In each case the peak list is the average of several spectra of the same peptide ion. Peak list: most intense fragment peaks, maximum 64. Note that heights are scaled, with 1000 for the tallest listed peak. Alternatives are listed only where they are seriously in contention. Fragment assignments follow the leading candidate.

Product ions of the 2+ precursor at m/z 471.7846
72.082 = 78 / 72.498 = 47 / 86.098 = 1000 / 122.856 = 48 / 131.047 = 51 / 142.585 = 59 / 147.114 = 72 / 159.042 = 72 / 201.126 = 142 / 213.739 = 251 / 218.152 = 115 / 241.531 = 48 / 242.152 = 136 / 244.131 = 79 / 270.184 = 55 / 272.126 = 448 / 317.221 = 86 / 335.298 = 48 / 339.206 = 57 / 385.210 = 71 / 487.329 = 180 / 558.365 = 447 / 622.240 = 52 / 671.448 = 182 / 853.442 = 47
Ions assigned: 147.11 y1, 218.15 y2, 317.22 y3, 487.33 y5, 558.37 y6, 671.45 y7, 159.04 b1, 272.13 b2, 385.21 b3, 201.13 y2-17, 131.05 a1, 244.13 a2, 242.15 internal LAG, 270.18 internal GIV, 72.08 imm. V, 86.10 imm. L/I
Possible sequences:
* [Carbamyl]-DLLAGIVAK (prob. 0.99)
PTMs: carbamylation on the N-terminus; Calculated monoisotopic mass: 941.5546 Da; Intensity explained: 83%; Bond coverage: 7 of 8

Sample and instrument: Origin (species): Escherichia coli. The method of fragmentation was HCD.